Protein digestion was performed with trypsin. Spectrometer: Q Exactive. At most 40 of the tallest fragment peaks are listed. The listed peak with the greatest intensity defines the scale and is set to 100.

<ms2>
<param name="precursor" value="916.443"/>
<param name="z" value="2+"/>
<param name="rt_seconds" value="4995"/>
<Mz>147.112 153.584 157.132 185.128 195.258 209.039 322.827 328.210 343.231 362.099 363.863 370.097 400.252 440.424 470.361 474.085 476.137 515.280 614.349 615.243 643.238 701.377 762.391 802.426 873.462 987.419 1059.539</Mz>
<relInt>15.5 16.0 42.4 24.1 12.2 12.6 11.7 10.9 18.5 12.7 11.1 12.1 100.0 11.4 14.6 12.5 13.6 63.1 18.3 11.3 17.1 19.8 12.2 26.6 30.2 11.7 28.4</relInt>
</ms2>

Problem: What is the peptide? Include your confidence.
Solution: AIDDMNLWATSVN[Deamidated]GPVK (confidence 99%)

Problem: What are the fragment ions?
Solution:
mz,ion
147.11,y1
157.13,a2
185.13,b2
343.23,y3
362.10,internal DDM
400.25,y4
515.28,y5
614.35,y6
643.24,b6-NH3
701.38,y7
802.43,y8
873.46,y9
1059.54,y10